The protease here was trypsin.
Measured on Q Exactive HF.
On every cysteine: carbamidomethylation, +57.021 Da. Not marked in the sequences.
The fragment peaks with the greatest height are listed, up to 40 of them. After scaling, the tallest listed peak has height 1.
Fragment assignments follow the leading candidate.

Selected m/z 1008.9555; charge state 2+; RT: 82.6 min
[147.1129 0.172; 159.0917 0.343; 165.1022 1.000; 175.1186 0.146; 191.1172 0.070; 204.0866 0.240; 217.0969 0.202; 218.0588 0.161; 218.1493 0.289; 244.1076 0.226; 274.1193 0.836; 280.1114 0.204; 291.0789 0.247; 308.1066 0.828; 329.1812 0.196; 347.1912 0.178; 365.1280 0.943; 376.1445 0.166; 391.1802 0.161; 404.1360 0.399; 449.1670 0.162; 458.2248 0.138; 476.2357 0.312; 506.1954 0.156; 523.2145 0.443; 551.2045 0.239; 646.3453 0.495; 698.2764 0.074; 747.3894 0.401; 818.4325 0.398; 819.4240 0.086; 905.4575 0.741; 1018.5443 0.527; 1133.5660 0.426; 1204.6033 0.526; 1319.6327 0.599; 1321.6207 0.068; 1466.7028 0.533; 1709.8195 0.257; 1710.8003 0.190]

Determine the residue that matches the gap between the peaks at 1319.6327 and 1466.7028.
The gap equals 147.0701 and corresponds to phenylalanine (F), which has a residue mass of 147.0684.

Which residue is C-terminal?
Lysine, K.

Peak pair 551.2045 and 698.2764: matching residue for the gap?
A difference of 147.0719 is observed; it matches phenylalanine (F), residue mass 147.0684.

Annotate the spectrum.
147.1129 = y1, 159.0917 = imm W, 218.0588 = int. CG, 218.1493 = y2, 244.1076 = int. GW, 280.1114 = a2, 308.1066 = b2, 329.1812 = y3-H2O, 347.1912 = y3, 365.1280 = b3, 404.1360 = int. CGW, 449.1670 = int. FDAD, 458.2248 = y4-H2O, 476.2357 = y4, 523.2145 = a4, 551.2045 = b4, 646.3453 = y6, 698.2764 = b5, 747.3894 = y7, 818.4325 = y8, 905.4575 = y9, 1018.5443 = y10, 1133.5660 = y11, 1204.6033 = y12, 1319.6327 = y13, 1466.7028 = y14

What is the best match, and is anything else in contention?
FCGWFDADLSATGLEEAK
Match probability: 0.99

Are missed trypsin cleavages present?
Zero.

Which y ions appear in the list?
y1, y2, y3, y4, y6, y7, y8, y9, y10, y11, y12, y13 and y14.

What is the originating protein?
Phosphoglycerate mutase (DPMN_164016, A0A9D4ESX3), residues 23 to 40.

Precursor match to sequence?
By calculation the m/z is 1008.9540, which means an error of +1.5 ppm.